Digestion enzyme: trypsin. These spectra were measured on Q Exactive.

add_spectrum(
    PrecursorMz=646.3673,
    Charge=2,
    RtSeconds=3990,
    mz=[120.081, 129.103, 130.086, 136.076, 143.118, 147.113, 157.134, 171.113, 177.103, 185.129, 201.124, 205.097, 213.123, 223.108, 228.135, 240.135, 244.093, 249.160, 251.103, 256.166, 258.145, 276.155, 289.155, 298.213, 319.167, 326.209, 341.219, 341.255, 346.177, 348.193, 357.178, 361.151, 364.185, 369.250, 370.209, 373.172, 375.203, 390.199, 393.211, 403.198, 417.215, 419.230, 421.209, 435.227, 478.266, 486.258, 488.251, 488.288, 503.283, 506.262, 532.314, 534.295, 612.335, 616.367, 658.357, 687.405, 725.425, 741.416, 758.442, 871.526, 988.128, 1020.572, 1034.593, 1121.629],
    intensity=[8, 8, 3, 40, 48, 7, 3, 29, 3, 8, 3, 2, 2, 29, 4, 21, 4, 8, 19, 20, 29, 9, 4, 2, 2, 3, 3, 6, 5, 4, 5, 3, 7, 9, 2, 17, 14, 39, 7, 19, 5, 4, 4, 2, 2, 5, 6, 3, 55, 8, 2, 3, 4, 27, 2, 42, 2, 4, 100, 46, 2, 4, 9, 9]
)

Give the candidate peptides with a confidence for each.
GLSYIAAILNEK, 99%

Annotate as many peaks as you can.
y1-H2O (129.103); y1-NH3 (130.086); imm(Y) (136.076); a2 (143.118); y1 (147.113); int IA-CO (157.134); b2 (171.113); int IA (185.129); int LS (201.124); int SY-CO (223.108); int LN (228.135); b3-H2O (240.135); int NE (244.093); int SY (251.103); int IAA (256.166); b3 (258.145); y2 (276.155); int AIL (298.213); int ILN (341.219); int LSY-H2O (346.177); int YIA (348.193); int LNE (357.178); int LSY (364.185); int IAAI (369.250); y3-NH3 (373.172); y3 (390.199); a4 (393.211); b4-H2O (403.198); int YIAA (419.230); b4 (421.209); int SYIA (435.227); y4-NH3 (486.258); y4 (503.283); b5 (534.295); y5 (616.367); b7-H2O (658.357); y6 (687.405); y7-NH3 (741.416); y7 (758.442); y8 (871.526); y9 (1034.593); y10 (1121.629)

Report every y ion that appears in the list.
y1, y2, y3, y4, y5, y6, y7, y8, y9 and y10.

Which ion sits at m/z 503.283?
Identity of m/z 503.283: y4 - the last 4 residues (LNEK), charge 1+.